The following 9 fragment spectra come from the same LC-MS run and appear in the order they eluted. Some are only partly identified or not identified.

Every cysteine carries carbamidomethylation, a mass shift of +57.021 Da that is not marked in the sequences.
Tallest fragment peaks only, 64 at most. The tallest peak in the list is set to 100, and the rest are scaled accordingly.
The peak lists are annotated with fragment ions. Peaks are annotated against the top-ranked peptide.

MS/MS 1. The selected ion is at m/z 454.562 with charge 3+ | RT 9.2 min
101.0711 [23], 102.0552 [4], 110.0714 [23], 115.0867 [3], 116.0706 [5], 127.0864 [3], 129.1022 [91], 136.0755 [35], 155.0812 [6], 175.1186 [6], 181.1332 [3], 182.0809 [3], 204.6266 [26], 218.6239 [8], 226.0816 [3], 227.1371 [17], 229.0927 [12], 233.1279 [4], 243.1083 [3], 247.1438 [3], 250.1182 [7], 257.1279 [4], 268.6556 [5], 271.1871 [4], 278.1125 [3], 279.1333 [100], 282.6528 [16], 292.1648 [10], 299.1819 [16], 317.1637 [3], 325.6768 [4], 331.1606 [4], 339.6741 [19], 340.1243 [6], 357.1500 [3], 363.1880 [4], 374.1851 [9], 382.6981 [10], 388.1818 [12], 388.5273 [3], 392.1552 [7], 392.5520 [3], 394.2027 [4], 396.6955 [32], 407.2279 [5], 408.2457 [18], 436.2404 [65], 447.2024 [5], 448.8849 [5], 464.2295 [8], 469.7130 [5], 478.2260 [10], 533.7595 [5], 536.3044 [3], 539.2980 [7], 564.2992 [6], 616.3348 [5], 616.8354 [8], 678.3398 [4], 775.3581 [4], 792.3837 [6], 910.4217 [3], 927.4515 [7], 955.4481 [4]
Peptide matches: none found

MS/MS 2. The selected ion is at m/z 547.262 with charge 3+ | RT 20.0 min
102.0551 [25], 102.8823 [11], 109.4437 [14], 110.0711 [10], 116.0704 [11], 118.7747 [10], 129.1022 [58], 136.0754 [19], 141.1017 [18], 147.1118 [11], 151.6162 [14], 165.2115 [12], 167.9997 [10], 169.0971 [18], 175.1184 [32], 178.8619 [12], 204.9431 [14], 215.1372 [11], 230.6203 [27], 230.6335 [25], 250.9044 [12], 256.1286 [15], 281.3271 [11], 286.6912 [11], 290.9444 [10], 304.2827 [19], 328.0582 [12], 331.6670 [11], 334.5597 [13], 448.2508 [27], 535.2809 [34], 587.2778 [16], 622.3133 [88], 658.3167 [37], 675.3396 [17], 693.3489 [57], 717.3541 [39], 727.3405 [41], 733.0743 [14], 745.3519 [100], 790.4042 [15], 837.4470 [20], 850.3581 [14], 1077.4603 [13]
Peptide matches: unknown

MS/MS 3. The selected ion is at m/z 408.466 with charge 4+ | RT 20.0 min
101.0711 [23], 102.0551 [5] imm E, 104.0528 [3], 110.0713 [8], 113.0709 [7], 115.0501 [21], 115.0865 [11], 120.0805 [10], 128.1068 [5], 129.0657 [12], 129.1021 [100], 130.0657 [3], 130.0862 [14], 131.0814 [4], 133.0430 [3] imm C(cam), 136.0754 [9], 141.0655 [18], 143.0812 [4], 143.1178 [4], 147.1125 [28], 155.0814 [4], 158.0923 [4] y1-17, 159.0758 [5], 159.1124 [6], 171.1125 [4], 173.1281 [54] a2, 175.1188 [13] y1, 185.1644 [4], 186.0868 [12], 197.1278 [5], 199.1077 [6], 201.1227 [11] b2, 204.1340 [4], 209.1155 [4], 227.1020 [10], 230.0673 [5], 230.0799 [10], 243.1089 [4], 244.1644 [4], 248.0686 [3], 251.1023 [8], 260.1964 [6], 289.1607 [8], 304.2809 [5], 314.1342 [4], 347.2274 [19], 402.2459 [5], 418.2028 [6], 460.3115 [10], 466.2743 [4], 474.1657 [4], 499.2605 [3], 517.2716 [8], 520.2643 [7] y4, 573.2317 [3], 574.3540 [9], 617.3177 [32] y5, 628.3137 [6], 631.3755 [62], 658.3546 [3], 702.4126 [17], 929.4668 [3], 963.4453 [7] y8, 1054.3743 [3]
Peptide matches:
1) TVIKPESCVPCGKR	85%
2) something else	15%

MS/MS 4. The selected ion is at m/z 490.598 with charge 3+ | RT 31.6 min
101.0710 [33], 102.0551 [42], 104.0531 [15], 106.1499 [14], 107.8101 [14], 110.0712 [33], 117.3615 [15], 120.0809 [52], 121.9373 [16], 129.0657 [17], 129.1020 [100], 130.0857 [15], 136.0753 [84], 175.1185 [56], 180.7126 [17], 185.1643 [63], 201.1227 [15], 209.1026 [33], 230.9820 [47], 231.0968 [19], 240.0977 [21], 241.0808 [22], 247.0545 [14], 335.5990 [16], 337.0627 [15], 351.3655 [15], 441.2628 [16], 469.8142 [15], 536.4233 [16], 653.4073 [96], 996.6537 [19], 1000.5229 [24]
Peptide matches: no peptide assigned

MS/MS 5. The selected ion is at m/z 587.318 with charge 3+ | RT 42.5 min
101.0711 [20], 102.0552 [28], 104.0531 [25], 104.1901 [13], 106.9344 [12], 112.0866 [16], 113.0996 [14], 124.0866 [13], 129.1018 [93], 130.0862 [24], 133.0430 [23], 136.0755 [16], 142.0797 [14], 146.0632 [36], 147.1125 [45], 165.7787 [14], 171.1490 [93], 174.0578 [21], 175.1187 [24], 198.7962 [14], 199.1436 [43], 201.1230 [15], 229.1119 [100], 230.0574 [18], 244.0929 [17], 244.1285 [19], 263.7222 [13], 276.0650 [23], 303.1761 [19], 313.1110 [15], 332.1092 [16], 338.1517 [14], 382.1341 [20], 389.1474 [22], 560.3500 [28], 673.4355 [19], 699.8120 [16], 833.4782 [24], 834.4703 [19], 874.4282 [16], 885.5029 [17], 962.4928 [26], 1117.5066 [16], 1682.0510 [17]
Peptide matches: unidentified

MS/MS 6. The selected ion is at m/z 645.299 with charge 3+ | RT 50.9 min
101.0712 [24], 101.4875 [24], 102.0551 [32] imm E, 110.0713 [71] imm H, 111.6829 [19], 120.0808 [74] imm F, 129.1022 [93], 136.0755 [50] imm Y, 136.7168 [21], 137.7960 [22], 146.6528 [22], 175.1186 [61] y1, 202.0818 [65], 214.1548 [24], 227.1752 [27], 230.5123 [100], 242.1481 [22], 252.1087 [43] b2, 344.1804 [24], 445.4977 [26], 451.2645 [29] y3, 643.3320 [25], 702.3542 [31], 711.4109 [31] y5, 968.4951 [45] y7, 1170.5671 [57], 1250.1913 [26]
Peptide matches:
1) NHNNKDENPCFLYLR	80%
2) something else	20%

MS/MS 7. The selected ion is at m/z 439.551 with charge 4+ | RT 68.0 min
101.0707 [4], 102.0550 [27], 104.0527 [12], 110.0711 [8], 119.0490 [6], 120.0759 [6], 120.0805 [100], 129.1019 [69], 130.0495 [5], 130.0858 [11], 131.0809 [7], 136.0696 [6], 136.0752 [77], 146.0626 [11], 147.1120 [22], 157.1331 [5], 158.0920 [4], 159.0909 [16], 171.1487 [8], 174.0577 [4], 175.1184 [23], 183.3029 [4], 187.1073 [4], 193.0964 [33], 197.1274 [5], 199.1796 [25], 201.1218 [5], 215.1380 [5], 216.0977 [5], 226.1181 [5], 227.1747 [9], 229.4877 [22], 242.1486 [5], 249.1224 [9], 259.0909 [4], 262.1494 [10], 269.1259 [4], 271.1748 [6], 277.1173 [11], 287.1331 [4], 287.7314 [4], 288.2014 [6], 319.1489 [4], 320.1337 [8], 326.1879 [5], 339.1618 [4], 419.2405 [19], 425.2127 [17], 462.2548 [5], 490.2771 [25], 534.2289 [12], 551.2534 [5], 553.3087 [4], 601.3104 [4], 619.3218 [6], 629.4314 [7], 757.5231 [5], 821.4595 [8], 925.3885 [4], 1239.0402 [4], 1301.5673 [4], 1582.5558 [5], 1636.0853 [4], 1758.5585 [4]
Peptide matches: none found

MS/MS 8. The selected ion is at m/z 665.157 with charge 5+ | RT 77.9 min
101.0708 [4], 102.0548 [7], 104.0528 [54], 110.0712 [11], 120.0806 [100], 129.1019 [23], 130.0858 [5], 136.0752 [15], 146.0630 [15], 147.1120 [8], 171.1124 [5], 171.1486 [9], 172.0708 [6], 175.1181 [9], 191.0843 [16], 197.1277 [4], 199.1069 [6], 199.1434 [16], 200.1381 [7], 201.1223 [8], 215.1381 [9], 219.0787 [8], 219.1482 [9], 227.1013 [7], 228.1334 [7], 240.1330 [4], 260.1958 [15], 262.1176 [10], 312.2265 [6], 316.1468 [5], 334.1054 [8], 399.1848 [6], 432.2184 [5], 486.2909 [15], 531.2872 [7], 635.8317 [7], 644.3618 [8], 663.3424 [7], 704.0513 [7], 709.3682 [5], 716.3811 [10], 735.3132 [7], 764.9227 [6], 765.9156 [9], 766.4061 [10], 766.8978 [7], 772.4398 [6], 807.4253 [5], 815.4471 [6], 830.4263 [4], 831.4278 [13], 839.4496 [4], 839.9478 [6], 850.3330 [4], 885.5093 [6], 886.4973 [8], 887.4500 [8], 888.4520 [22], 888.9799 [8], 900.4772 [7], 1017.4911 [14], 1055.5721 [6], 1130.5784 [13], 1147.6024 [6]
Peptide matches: no reliable match

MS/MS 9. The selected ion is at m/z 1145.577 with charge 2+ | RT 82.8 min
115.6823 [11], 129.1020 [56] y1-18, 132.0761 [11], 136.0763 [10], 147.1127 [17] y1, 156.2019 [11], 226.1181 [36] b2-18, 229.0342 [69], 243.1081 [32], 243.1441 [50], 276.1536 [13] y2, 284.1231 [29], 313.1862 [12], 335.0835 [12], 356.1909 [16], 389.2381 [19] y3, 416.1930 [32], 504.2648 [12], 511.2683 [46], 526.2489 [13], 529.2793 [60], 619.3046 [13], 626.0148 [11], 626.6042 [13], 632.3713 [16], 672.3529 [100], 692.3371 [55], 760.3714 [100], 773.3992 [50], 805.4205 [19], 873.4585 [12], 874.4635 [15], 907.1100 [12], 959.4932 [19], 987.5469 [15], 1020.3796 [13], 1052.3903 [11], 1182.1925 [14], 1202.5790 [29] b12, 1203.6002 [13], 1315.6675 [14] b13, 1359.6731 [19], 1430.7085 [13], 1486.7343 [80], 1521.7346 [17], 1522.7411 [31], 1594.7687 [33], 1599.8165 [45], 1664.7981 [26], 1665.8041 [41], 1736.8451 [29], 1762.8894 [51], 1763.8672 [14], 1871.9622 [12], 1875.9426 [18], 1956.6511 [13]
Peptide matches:
1) KDSQRDAGGSVTIQEESIIEK	90%
Looks chimeric with: VVNQLAAAYEQDLLPGGCTLR, 2+, precursor 1144.58. Ions: 313.19 -> b3 | 760.37 -> y7 | 873.46 -> y8 | 1521.73 -> y13

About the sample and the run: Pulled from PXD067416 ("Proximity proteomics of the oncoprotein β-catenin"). Sample species: Homo sapiens. The digest was prepared with trypsin. Fragmentation: HCD; instrument: LTQ Orbitrap Velos.